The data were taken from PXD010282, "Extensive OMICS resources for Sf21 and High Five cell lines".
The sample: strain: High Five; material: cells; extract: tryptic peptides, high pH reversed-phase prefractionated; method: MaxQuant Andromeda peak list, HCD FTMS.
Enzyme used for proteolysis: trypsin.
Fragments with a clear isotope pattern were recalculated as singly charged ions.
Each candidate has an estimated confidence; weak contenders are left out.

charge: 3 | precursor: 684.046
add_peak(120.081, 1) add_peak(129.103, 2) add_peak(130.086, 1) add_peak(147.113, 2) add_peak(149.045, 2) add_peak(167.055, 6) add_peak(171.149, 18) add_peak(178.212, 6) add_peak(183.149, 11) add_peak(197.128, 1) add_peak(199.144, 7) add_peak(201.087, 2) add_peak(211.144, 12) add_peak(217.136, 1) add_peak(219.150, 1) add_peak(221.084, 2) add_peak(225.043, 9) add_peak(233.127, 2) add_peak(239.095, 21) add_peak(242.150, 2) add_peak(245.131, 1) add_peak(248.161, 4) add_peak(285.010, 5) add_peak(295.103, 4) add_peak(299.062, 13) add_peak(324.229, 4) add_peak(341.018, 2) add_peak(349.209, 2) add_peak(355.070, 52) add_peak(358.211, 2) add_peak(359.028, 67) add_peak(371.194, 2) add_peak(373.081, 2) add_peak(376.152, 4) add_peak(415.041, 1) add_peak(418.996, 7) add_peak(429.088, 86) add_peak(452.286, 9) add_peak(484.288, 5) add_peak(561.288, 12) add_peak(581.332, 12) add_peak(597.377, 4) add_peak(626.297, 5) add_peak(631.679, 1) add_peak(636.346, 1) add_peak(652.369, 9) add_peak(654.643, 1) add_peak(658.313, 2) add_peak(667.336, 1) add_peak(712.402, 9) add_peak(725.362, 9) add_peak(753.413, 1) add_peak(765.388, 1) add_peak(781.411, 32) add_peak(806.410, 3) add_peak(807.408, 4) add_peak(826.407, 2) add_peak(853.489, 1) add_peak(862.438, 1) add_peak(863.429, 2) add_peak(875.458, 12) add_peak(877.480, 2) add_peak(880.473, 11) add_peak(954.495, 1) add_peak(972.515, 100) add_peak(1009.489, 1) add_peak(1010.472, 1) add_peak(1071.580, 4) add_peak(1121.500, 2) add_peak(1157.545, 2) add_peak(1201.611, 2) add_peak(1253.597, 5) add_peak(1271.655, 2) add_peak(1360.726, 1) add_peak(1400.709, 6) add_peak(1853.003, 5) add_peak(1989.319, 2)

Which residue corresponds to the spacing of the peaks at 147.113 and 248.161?
Here the gap is 101.048, a match for threonine (T) with its residue mass of 101.048.

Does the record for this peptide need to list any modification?
No, none to report.

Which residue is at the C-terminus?
K, that is, lysine.

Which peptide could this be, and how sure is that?
VVPILQEAEVPYDLHVTK
Confidence: confident, 99%

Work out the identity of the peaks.
ion	m/z
y1-H2O	129.103
y1-NH3	130.086
y1	147.113
a2	171.149
b2	199.144
y2	248.161
internal PIL	324.229
internal LQE	371.194
internal PYD	376.152
internal PILQ	452.286
y4	484.288
internal PILQE	581.332
y5	597.377
internal PYDLH	626.297
y11 2+	636.346
internal PILQEA	652.369
y6	712.402
internal PYDLHV	725.362
y7	875.458
y8-H2O	954.495
y8	972.515
y9	1071.580
y11	1271.655
y12	1400.709